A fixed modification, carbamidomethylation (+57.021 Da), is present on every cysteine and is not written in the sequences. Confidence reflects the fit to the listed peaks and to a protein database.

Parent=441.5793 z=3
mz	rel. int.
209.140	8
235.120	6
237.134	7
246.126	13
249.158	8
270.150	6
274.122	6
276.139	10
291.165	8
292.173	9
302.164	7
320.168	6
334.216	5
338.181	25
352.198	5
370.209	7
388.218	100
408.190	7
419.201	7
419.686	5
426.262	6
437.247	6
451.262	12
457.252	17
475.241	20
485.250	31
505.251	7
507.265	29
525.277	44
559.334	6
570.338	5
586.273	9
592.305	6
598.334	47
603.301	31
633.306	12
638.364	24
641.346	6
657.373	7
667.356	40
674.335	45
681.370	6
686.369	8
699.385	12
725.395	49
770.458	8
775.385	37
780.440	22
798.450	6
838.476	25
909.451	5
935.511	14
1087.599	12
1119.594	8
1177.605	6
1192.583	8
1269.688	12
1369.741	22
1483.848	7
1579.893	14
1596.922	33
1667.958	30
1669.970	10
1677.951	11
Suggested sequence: HVTFLSIHPSGK
Assignment confidence: 0.99
Formula: C61H95N17O16 | Share of listed intensity explained: 53% | Bonds covered: 9 of 11 | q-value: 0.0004 | Taxon: Mus musculus | Cleavage: one end was not made by the enzyme
Identified fragments:
- 388.218: y4
- 725.395: y7
- 598.334: b5
- 525.277: y5
- 667.356: b6-H2O
- 485.250: b4
- 507.265: y5-H2O
- 838.476: y8
- 338.181: b3
- 638.364: y6
- 780.440: b7-H2O
- 457.252: a4
- 935.511: b8
- 451.262: LSIH internal
- 291.165: y3
- 209.140: a2
- 770.458: a7
- 1119.594: b10
- 237.134: b2
- 370.209: y4-H2O
- 798.450: b7
- 320.168: b3-H2O
- 235.120: HP internal
- 570.338: a5

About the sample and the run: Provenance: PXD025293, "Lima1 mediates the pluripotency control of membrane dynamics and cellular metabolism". The sample derives from Mus musculus. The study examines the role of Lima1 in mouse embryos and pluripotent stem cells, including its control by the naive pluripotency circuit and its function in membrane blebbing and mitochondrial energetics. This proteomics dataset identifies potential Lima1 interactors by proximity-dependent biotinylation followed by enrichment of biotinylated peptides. Recorded for this sample: treatment: proximity-dependent biotinylation of Lima1 interactors; extract: anti-biotin antibody enrichment of biotinylated peptides. Enzymatic digestion was performed using trypsin. The mass spectrometer used for acquisition was timsTOF Pro. Fragments with a clear isotope pattern were recalculated as singly charged ions.